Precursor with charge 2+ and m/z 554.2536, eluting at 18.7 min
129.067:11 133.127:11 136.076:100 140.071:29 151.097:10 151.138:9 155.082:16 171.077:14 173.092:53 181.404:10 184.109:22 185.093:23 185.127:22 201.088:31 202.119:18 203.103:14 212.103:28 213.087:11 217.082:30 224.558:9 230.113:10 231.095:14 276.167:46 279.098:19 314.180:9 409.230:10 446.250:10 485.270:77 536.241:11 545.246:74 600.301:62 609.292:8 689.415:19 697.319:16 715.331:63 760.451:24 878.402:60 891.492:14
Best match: QTYDDGAATR(+10) [0.99]
Modified residues: a heavy SILAC label on R10; Elemental formula: C38[13C]6H68N10[15N]4O19; Calculated mass: 1106.4868 Da; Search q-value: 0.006; Protein: Zinc finger CCCH domain-containing protein 14 (ZC3H14, Q6PJT7); Protein positions: 145-154; Protein's organism: Homo sapiens; Measured neutral mass: 1106.493 Da
Explained peaks: immonium Y 136.08, y5+ 485.27, precursor-H2O++ 545.25, y7+ 715.33, y6+ 600.30, y8+ 878.40, internal AT 173.09, b2-H2O+ 212.10, y1+ 185.13, internal YD 279.10, a2+ 202.12, y7-H2O+ 697.32, internal AT-H2O 155.08, internal GA 129.07, b2-NH3+ 213.09, b2+ 230.11

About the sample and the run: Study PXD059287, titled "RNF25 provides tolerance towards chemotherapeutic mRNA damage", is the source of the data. The origin of the sample is Homo sapiens. SILAC HAP1 lysates (RIPA, 500 mM NaCl, sonication) pooled 1:1:1, acetone precipitated, trypsin digested; diGly antibody or TiO2 enrichment, SCX fractionation, StageTips; nanoLC C18 55 cm, DDA top15 HCD on Orbitrap. Sample conditions: strain: HAP1; material: cells; dose: 5 µM; time: 4 hours; extract: diGly (ubiquitin remnant) peptide enrichment. Proteolysis: trypsin. Fragment spectra were generated by HCD and measured on Q Exactive Plus.